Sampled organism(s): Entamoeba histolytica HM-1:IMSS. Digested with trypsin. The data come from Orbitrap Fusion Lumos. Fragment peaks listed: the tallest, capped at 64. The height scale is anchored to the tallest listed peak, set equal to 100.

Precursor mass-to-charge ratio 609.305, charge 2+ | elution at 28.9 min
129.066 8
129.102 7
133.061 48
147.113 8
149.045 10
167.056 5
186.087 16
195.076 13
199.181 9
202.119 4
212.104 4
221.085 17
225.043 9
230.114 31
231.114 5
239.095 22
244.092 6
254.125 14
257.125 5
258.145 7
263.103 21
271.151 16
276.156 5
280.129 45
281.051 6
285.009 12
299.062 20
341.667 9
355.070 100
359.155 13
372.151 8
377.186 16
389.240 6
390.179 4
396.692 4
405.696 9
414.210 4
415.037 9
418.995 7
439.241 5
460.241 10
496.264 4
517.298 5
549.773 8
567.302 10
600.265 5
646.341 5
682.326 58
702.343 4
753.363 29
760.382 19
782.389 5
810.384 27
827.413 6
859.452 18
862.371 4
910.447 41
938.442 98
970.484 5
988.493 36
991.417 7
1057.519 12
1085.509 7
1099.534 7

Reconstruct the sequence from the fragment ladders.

A precursor at m/z 609.305 with charge 2+ means a neutral mass of 1216.595 Da.

The y series goes from the C-terminus, and its starting value is water plus a proton (19.018):
y1 147.113: +128.095 = K
y2 276.156: +129.043 = E
y3 389.240: +113.084 = L/I
y4 517.298: +128.058 = Q
y5 646.341: +129.043 = E
y6 760.382: +114.041 = N
y7 859.452: +99.070 = V
y8 988.493: +129.041 = E
Gap from the last y ion to MH+: 229.11 = possibly Q + T (order not shown)

We read the b series from the N-terminus, starting from a proton (1.007):
b2 230.114: +229.107 = possibly Q + T (order not shown)
b3 359.155: +129.041 = E

Sequence with mass gaps: [229.107]EVNEQLEK. L is written for L/I.

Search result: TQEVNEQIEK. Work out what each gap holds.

229.107: TQ, 229.106 by calculation
The peptide's calculated mass is 1216.594 Da.

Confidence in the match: very strong, 99%
Fragment assignments: y1 at 147.11; y2 at 276.16; y3 at 389.24; y4 at 517.30; y5 at 646.34; y6 at 760.38; y7 at 859.45; y8 at 988.49; b2 at 230.11; b3 at 359.16; y1-18 at 129.10; y2-18 at 258.15; y8-18 at 970.48; y9-17 at 1099.53; y9-18(2+) at 549.77; b2-18 at 212.10; a2 at 202.12
Probably mixed in: NRPAGADAGQFN [z=2] - y1 at 133.06; b2 at 271.15; y2 at 280.13; b4 at 439.24; b5 at 496.26; b6 at 567.30; b7 at 682.33; b8 at 753.36; b9 at 810.38; b10 at 938.44; b11 at 1085.51